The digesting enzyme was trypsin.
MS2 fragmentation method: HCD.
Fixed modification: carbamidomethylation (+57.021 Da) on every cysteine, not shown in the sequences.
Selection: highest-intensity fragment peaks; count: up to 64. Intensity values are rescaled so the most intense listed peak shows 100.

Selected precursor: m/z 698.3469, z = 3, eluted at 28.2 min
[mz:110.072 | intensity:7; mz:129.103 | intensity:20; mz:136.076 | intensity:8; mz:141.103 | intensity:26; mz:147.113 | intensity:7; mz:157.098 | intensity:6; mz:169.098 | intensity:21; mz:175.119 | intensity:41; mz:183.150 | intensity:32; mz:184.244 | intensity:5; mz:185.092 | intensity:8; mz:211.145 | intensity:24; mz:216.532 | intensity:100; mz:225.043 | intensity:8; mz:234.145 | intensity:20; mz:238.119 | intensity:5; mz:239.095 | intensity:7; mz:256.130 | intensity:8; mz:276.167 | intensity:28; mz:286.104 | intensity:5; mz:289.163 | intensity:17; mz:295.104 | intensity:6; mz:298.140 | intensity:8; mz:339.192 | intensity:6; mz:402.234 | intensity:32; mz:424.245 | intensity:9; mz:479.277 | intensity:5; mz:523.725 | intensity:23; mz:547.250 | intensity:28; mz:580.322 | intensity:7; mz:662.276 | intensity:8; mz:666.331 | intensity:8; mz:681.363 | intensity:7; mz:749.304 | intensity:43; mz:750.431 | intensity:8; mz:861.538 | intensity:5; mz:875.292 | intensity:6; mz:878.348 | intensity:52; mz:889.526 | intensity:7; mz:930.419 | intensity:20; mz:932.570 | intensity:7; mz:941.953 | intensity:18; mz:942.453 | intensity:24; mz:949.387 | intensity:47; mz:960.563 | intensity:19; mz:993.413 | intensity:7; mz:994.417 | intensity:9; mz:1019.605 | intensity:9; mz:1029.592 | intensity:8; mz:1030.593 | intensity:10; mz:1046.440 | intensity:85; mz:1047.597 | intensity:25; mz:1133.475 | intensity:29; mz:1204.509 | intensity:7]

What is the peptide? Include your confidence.
LPPRQPTVASPAESDEENR - confident, 99%

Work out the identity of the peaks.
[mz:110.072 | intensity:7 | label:?; mz:129.103 | intensity:20 | label:?; mz:136.076 | intensity:8 | label:?; mz:141.103 | intensity:26 | label:internal-PA-CO; mz:147.113 | intensity:7 | label:?; mz:157.098 | intensity:6 | label:internal-SP-CO; mz:169.098 | intensity:21 | label:internal-PA; mz:175.119 | intensity:41 | label:y1+; mz:183.150 | intensity:32 | label:a2+; mz:184.244 | intensity:5 | label:?; mz:185.092 | intensity:8 | label:internal-SP; mz:211.145 | intensity:24 | label:b2+; mz:216.532 | intensity:100 | label:?; mz:225.043 | intensity:8 | label:?; mz:234.145 | intensity:20 | label:?; mz:238.119 | intensity:5 | label:internal-ASP-H2O; mz:239.095 | intensity:7 | label:?; mz:256.130 | intensity:8 | label:internal-ASP; mz:276.167 | intensity:28 | label:?; mz:286.104 | intensity:5 | label:?; mz:289.163 | intensity:17 | label:y2+; mz:295.104 | intensity:6 | label:?; mz:298.140 | intensity:8 | label:internal-PAE; mz:339.192 | intensity:6 | label:?; mz:402.234 | intensity:32 | label:?; mz:424.245 | intensity:9 | label:?; mz:479.277 | intensity:5 | label:internal-PPRQ; mz:523.725 | intensity:23 | label:y9++; mz:547.250 | intensity:28 | label:y4+; mz:580.322 | intensity:7 | label:internal-PRQPT; mz:662.276 | intensity:8 | label:y5+; mz:666.331 | intensity:8 | label:?; mz:681.363 | intensity:7 | label:?; mz:749.304 | intensity:43 | label:y6+; mz:750.431 | intensity:8 | label:?; mz:861.538 | intensity:5 | label:?; mz:875.292 | intensity:6 | label:?; mz:878.348 | intensity:52 | label:y7+; mz:889.526 | intensity:7 | label:b8+; mz:930.419 | intensity:20 | label:?; mz:932.570 | intensity:7 | label:a9+; mz:941.953 | intensity:18 | label:y17++; mz:942.453 | intensity:24 | label:y17++ isotope; mz:949.387 | intensity:47 | label:y8+; mz:960.563 | intensity:19 | label:b9+; mz:993.413 | intensity:7 | label:?; mz:994.417 | intensity:9 | label:?; mz:1019.605 | intensity:9 | label:a10+; mz:1029.592 | intensity:8 | label:b10-H2O+; mz:1030.593 | intensity:10 | label:b10-H2O+ isotope; mz:1046.440 | intensity:85 | label:y9+; mz:1047.597 | intensity:25 | label:b10+; mz:1133.475 | intensity:29 | label:y10+; mz:1204.509 | intensity:7 | label:y11+]